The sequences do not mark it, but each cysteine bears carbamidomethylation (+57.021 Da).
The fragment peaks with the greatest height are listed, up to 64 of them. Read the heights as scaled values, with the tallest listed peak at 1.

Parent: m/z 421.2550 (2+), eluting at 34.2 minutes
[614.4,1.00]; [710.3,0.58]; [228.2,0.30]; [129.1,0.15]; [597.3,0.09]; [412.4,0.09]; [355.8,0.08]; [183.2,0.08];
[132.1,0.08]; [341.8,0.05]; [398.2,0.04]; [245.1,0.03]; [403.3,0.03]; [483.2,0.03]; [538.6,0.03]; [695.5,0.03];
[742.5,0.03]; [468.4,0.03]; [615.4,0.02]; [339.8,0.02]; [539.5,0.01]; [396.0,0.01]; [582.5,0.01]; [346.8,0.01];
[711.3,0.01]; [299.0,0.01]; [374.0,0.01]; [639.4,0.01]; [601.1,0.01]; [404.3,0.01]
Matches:
1. VKPE[Methyl]EIL: 85%
Mods: methylation on E4
Theoretical neutral mass: 840.4957 Da
Precursor mass error: -0.3 ppm
Matched intensity: 81%
Bond coverage: 5 of 6
Observed mass: 840.495 Da
Fragment annotation: 132.1 -> y1+, 228.2 -> b2+, 245.1 -> y2+, 355.8 -> b6++, 412.4 -> p-H2O++, 468.4 -> b4+, 597.3 -> b5+, 614.4 -> y5+, 615.4 -> y5+ isotope, 710.3 -> b6+, 711.3 -> b6+ isotope, 742.5 -> y6+

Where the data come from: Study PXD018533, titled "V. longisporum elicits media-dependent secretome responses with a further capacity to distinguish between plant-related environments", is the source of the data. The sample under study is from Verticillium longisporum. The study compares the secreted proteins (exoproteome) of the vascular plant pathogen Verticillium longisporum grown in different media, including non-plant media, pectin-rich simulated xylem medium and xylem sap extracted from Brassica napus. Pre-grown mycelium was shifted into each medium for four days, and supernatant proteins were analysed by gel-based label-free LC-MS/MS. Experimental condition: strain: Vl43; material: culture supernatant (exoproteome); medium: simulated xylem medium; time: 4 days in test medium after 4 days pre-culture. The peptides result from digestion with trypsin. Fragmentation by CID; spectra measured on LTQ Orbitrap Velos. Low-resolution MS/MS; allow 0.5 m/z on fragment masses.